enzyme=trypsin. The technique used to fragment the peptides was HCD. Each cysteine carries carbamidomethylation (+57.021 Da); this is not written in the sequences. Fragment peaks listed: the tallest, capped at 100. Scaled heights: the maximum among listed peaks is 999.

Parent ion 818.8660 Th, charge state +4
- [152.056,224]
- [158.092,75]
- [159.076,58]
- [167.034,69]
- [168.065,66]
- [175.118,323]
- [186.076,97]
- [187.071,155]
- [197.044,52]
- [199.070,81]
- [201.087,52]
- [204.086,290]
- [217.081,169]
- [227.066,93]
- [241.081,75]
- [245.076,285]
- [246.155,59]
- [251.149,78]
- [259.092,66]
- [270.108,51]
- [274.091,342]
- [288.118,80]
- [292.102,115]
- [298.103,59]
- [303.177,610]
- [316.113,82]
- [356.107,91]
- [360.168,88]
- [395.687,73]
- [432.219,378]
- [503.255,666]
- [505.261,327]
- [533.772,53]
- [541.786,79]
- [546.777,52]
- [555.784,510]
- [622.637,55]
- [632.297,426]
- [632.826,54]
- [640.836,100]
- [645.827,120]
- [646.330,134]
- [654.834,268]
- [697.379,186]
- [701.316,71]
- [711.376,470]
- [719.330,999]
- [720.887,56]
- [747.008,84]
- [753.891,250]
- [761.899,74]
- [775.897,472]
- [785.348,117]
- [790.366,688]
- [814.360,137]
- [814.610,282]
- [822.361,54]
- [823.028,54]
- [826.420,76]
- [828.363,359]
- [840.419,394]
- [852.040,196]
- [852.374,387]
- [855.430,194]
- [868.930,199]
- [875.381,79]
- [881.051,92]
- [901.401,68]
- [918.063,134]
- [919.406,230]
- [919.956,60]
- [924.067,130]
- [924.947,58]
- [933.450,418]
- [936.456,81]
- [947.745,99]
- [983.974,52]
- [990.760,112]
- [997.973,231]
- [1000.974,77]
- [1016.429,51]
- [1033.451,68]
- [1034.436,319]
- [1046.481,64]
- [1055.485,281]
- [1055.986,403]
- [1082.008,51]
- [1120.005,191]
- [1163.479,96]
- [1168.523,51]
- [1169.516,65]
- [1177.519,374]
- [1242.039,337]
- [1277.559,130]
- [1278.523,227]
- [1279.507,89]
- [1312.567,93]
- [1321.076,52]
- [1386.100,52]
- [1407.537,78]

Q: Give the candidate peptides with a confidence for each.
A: RRPGASPTGETPTIEEGEEDEDEASEAEGAR (confident, 99%)

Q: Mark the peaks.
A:
- y_7, 719.330
- y_8, 790.366
- y_5, 503.255
- y_3, 303.177
- b_11^2, 555.784
- b_15^2, 775.897
- b_14^2, 711.376
- y_6, 632.297
- b_18^2, 933.450
- b_20^2 isotope, 1055.986
- b_16^2, 840.419
- b_24^3 isotope, 852.374
- y_4, 432.219
- b_22^2, 1177.519
- b_23^3, 828.363
- b_23^2, 1242.039
- b_10^2, 505.261
- y_1, 175.118
- y_10, 1034.436
- int(ED), 245.076
- parent-17^4, 814.610
- b_20^2, 1055.485
- b_13^2, 654.834
- b_19^2, 997.973
- y_9, 919.406
- b_17^2, 868.930
- b_24^3, 852.040
- b_21^2, 1120.005
- int(SE), 217.081
- int(GE), 187.071
- parent-18^4, 814.360
- b_13-18^2 isotope, 646.330
- b_24^2, 1277.559
- b_26^3, 924.067
- b_13-18^2, 645.827
- b_22^3, 785.348
- b_28^3, 990.760
- b_27^3, 947.745
- y_11, 1163.479
- int(ED-18), 227.066
- b_25-17^2, 1312.567
- b_25^3, 881.051
- y_7^2, 360.168
- b_21^3, 747.008
- int(EEG), 316.113
- int(SE-18), 199.070
- int(TGE), 288.118
- y_13, 1407.537
- y_1-17, 158.092
- int(EE-18), 241.081
- y_8^2, 395.687
- y_7-18, 701.316
- b_30^3, 1033.451
- y_9-18, 901.401
- int(EE), 259.092
- b_20-18^2, 1046.481
- int(EEG-18), 298.103
- y_2, 246.155
- int(AS), 159.076
- b_18^3, 622.637
- int(EA), 201.087
- b_11-18^2, 546.777
- b_25^2, 1321.076
- y_10-18, 1016.429
- b_22-18^2, 1168.523
- int(TGE-18), 270.108

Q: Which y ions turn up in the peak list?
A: y1, y2, y3, y4, y5, y6, y7, y8, y9, y10, y11 and y13.